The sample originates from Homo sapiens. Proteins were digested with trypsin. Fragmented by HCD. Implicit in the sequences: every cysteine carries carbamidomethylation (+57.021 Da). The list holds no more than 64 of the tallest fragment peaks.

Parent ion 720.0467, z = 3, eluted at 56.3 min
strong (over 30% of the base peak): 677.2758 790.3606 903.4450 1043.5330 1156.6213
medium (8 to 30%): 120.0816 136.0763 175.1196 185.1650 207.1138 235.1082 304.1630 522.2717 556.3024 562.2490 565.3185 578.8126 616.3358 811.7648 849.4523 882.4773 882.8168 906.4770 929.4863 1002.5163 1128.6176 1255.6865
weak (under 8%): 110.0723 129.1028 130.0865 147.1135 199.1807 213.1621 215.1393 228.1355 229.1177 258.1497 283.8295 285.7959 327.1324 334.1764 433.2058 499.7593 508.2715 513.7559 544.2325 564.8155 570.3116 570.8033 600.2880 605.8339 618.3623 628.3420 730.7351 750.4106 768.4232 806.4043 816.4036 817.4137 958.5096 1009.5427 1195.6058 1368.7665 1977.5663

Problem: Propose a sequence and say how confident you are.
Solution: FSVRYYLNLVLIDEEER
Certainty: near certain, 99%

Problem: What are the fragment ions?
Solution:
120.0816  imm(F)
136.0763  imm(Y)
175.1196  y1
185.1650  int(LV-CO)
207.1138  a2
213.1621  int(LV)
228.1355  int(LN)
229.1177  int(ID)
235.1082  b2
304.1630  y2
327.1324  int(YY)
334.1764  b3
433.2058  y3
513.7559  b8-NH3^2
522.2717  b8^2
544.2325  y4-H2O
562.2490  y4
578.8126  b9^2
628.3420  b10^2
677.2758  y5
790.3606  y6
816.4036  b6
903.4450  y7
929.4863  b7
1002.5163  y8
1043.5330  b8
1128.6176  a9
1156.6213  b9
1255.6865  b10
1368.7665  b11

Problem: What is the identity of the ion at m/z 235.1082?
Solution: The peak at m/z 235.1082 comes from b2, that is, the first 2 residues (FS), charge 1+.